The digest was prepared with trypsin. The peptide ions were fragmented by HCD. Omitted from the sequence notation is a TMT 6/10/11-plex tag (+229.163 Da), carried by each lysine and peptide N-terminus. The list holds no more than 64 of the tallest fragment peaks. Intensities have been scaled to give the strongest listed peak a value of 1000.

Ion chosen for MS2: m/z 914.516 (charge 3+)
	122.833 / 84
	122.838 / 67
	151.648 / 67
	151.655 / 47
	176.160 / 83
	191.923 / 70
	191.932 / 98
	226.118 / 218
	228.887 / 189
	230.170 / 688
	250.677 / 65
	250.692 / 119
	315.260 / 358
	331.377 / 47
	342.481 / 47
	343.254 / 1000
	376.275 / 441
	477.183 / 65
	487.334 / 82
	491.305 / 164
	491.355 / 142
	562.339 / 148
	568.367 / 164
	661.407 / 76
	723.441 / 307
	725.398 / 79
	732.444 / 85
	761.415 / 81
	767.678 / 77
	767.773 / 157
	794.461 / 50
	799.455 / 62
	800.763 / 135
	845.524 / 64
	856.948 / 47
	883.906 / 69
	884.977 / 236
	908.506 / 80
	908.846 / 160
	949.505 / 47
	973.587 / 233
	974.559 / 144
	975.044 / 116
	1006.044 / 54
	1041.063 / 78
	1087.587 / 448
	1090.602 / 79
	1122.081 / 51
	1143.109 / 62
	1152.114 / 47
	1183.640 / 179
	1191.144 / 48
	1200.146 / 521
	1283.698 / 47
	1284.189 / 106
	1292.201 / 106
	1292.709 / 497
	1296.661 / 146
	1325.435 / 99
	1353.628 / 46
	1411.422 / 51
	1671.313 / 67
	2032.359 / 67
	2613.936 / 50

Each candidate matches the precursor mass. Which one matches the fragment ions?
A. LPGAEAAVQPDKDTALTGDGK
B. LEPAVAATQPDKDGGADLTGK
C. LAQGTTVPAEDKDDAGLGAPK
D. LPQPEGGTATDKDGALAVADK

The answer is LPQPEGGTATDKDGALAVADK, option D. How many b and y ions match? 6 for A, 4 for B, 4 for C and 19 for D.

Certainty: 99%
What each peak is: 226.118 (internal PQ) | 230.170 (tag ion) | 315.260 (a1) | 343.254 (b1) | 376.275 (y1) | 491.305 (y2) | 562.339 (y3) | 568.367 (b3) | 661.407 (y4) | 723.441 (y10^2) | 725.398 (y18^3) | 732.444 (y5) | 794.461 (b5) | 845.524 (y6) | 884.977 (b13^2) | 908.506 (b7) | 908.846 (precursor-17^3) | 973.587 (y8) | 1041.063 (b17^2) | 1087.587 (y18^2) | 1090.602 (b18^2) | 1143.109 (y19-17^2) | 1183.640 (b20^2) | 1191.144 (y20-18^2) | 1200.146 (y20^2) | 1296.661 (b11)